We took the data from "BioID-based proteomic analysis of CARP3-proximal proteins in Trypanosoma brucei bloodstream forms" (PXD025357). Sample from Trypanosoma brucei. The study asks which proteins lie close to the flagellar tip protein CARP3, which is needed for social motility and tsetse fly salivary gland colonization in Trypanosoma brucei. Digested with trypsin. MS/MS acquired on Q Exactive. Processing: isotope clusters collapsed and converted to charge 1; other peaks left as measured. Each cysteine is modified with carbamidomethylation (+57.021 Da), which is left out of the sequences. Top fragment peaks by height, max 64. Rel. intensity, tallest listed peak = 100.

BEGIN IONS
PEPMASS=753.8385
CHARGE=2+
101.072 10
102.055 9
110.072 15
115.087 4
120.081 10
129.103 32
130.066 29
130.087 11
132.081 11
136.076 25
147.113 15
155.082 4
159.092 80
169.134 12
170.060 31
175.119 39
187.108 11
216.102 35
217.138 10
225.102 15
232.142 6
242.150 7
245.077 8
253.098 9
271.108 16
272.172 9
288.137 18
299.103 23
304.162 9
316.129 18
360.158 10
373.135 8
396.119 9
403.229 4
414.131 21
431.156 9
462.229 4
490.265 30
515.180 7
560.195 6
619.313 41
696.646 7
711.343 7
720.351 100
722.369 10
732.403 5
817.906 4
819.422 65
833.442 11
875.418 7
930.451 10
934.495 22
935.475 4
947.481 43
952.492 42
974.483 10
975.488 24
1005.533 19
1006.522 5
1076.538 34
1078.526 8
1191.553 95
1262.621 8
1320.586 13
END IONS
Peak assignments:
Imm-Q	101.072
Imm-E	102.055
Imm-W	159.092
y1+	175.119
internal SV	187.108
internal ED	245.077
a2+	288.137
y2+	304.162
b2+	316.129
internal DEQ	373.135
y3+	403.229
b3+	431.156
y4+	490.265
b4+	560.195
y5+	619.313
y6+	720.351
y7+	819.422
y8-NH3+	930.451
y8+	947.481
y9+	1076.538
y10+	1191.553
y11+	1320.586
Rank 1: WEDEQVTESVER
Match confidence: 99%
Error: -0.6 ppm; Intensity explained: 53%; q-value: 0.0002; Protein's organism: Trypanosoma brucei; Observed mass: 1505.662 Da